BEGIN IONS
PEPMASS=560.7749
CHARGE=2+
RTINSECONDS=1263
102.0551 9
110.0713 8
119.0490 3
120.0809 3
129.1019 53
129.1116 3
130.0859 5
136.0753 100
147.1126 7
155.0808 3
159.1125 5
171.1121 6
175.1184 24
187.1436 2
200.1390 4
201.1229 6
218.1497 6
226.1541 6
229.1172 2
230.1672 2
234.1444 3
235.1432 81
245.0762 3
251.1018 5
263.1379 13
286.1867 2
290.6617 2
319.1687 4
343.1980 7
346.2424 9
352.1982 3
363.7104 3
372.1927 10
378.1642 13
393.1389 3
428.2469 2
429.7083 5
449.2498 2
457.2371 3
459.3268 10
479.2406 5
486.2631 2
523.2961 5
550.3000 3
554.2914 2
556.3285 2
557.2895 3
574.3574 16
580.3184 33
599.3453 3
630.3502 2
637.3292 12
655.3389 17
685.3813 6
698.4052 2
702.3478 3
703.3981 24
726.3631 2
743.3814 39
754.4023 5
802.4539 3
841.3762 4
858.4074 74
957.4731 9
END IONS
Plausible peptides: {"YVDYGGYKR": 0.99}
Modified residues: none
Molecular formula: C52H73N13O15
Explained intensity: 60%
Backbone bonds with an ion: 6 of 8
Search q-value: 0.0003
Taxon: Homo sapiens
Neutral mass: 1119.535 Da
Fragment matches: 175.12 (y1), 523.30 (y4), 580.32 (y5), 290.66 (y5^2), 743.38 (y6), 372.19 (y6^2), 858.41 (y7), 429.71 (y7^2), 957.47 (y8), 479.24 (y8^2), 263.14 (b2), 378.16 (b3), 286.19 (y2-17), 449.25 (y3-17), 841.38 (y7-17), 235.14 (a2), 393.14 (int. DYGG), 129.11 (immonium R), 136.08 (immonium Y)

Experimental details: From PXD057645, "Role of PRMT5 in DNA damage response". Origin (species): Homo sapiens. Proteins were digested with trypsin. Spectra were acquired by HCD fragmentation; the instrument was Orbitrap Exploris 240.